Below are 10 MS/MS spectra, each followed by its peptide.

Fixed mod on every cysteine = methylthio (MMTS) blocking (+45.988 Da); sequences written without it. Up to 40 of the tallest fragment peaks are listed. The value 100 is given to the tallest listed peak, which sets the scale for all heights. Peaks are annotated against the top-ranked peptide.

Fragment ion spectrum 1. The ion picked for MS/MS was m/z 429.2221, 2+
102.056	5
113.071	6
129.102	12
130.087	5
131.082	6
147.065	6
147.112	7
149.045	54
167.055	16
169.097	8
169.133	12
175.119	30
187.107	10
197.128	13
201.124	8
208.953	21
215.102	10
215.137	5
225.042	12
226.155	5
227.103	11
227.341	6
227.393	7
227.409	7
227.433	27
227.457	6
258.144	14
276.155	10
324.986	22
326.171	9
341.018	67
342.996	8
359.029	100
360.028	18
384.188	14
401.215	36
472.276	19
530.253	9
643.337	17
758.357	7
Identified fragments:
175.12 y1 +R
401.22 y3 +PE
530.25 y4 +E
643.34 y5 +L
758.36 y6 +D
215.10 b2 +VD
384.19 y3-NH3
187.11 a2
102.06 imm(E)
Candidate peptides:
1. VDLEPER 99%
Source protein: Ras-related protein Rap-2c (RAP2C, Q9Y3L5)

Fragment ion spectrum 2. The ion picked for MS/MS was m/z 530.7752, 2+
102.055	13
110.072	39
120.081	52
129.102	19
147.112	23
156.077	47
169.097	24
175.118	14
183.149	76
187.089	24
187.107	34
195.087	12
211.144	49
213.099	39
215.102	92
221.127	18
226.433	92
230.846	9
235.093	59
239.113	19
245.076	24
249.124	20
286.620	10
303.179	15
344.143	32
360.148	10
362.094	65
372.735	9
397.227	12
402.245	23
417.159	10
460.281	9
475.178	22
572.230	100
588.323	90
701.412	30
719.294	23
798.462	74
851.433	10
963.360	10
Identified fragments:
175.12 y1 +R
303.18 y3 +GA
402.25 y4 +V
588.32 y5 +W
701.41 y6 +L
798.46 y7 +P
360.15 b3 +CIP
245.08 b2-H2O
235.09 a2
Candidate peptides:
1. CIPLWVGAR 99%
Source protein: BOS complex subunit TMEM147 (TMEM147, Q9BVK8)

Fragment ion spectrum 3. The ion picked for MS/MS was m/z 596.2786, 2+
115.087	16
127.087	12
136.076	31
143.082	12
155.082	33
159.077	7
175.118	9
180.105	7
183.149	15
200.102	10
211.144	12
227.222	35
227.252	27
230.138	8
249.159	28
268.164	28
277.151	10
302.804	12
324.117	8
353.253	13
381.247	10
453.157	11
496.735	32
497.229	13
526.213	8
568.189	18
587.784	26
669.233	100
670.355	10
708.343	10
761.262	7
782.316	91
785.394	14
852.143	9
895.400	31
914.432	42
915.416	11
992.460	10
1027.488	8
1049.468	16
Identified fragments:
175.12 y1 +R
324.12 y2 +C
453.16 y3 +E
568.19 y4 +D
669.23 y5 +T
782.32 y6 +L
895.40 y7 +L
992.46 y8 +P
496.74 y8++
1049.47 y9 +G
143.08 b2 +AA
200.10 b3 +G
115.09 a2
127.09 internal GP-CO
155.08 internal GP
183.15 internal PL-CO
211.14 internal PL
268.16 internal GPL
381.25 internal GPLL
Candidate peptides:
1. AAGPLLTDECR 99%
Source protein: ADP-ribose glycohydrolase MACROD1 (MACROD1, Q9BQ69)

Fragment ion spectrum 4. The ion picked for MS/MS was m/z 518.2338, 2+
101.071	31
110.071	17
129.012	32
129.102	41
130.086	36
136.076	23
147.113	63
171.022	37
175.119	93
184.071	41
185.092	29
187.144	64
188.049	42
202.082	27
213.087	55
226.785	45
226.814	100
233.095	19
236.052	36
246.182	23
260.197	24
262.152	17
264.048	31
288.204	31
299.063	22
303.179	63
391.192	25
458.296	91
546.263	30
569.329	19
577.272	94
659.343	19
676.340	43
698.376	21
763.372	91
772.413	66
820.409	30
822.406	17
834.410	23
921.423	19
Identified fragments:
147.11 y1 +K
260.20 y2 +L
458.30 y4 +PT
772.41 y7 +GQE
921.42 y8 +C
264.05 b2 +NC
129.10 y1-H2O
130.09 y1-NH3
569.33 y5-H2O
698.38 y6-NH3
236.05 a2
101.07 imm(Q)
Candidate peptides:
1. NCGQEPTLK 99%
Source protein: SKA complex subunit 1 (SKA1, Q96BD8)

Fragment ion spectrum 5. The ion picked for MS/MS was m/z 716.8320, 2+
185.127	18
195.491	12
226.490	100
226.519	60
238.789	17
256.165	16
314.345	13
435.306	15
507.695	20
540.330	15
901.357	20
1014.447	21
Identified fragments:
901.36 y7
1014.45 y8 +L
185.13 b2 +IA
256.17 b3 +A
Candidate peptides:
1. IAAYLQSDQFCK 90%
Source protein: Glutathione S-transferase Mu 3 (GSTM3, P21266)

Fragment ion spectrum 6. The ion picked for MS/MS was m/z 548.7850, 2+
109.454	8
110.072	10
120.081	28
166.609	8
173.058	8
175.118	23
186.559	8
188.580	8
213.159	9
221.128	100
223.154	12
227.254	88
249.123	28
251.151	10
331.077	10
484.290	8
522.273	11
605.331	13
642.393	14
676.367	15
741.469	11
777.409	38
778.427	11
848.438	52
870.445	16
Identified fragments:
175.12 y1 +R
676.37 y6
777.41 y7 +T
848.44 y8 +A
249.12 b2 +TF
605.33 b6
221.13 a2
120.08 imm(F)
Candidate peptides:
1. TFATALDTTR 99%
Source protein: HAUS augmin-like complex subunit 8 (HAUS8, Q9BT25)

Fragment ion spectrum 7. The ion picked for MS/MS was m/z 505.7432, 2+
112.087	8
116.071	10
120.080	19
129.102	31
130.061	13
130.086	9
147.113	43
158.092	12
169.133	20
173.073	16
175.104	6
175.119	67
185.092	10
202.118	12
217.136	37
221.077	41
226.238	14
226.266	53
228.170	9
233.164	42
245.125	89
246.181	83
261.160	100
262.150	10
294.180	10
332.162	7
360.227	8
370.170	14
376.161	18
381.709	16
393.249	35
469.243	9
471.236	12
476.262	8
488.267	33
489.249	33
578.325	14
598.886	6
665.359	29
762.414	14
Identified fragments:
147.11 y1 +K
294.18 y2 +F
393.25 y3 +V
261.16 y5++ +GA
578.33 y6 +G
665.36 y7 +S
762.41 y8 +P
381.71 y8++
129.10 y1-H2O
130.09 y1-NH3
221.08 a2
370.17 internal PSGGA
120.08 imm(F)
Candidate peptides:
1. CVPSGGAVFK 99%
Source protein: Cilia- and flagella-associated protein 298 (CFAP298, P57076)

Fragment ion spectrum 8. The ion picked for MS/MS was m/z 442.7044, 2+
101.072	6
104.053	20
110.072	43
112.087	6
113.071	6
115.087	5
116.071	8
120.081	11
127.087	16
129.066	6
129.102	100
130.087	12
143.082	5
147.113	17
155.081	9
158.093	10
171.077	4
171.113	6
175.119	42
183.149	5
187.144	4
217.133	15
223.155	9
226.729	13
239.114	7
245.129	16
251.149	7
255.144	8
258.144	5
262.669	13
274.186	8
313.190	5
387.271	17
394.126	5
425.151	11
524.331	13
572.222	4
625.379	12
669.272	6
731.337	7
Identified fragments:
147.11 y1 +K
425.15 y3 +CE
572.22 y4 +F
669.27 y5 +P
313.19 b3 +SKP
129.10 y1-H2O
130.09 y1-NH3
258.14 y2-H2O
120.08 imm(F)
Candidate peptides:
1. SKPFCEK 90%
Source protein: Proteasome assembly chaperone 2 (PSMG2, Q969U7)

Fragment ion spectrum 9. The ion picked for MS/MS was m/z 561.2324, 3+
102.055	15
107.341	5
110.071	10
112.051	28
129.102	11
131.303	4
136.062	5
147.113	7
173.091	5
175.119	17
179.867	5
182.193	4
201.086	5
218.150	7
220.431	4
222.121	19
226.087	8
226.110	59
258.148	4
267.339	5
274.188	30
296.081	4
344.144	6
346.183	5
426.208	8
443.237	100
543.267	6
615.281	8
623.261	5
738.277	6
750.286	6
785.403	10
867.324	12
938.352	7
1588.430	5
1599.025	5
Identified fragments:
175.12 y1 +R
346.18 y3 +GN
443.24 y4 +P
222.12 y4++
615.28 y6 +GD
623.26 b5
738.28 b6 +D
867.32 b7 +E
938.35 b8 +A
426.21 y4-NH3
173.09 internal EA-CO
201.09 internal EA
102.06 imm(E)
110.07 imm(H)
Candidate peptides:
1. DNQHQDEAEGDPGNR 99%
Source protein: Golgi integral membrane protein 4 (GOLIM4, O00461)

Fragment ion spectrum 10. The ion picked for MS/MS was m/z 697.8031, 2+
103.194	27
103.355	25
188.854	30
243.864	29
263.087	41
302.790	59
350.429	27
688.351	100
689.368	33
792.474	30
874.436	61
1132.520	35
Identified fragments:
688.35 y6
874.44 y7 +W
1132.52 y9 +EE
263.09 b2 +LC
Candidate peptides:
1. LCEEWPVDETK 90%
Source protein: Ubiquinol-cytochrome c reductase complex assembly factor 2 (UQCC2, Q9BRT2)

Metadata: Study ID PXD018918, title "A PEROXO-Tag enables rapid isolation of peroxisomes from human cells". The sample was obtained from Homo sapiens. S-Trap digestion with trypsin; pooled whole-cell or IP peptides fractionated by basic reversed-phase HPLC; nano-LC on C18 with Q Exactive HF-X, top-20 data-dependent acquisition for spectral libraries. Sample conditions: strain: HEK293T; material: whole-cell lysate; extract: none (whole-cell digest); pool: Control-PEROXO and HA-PEROXO cells combined, high pH fractionated. Proteolysis was carried out with trypsin. Instrument for these spectra: Q Exactive HF-X.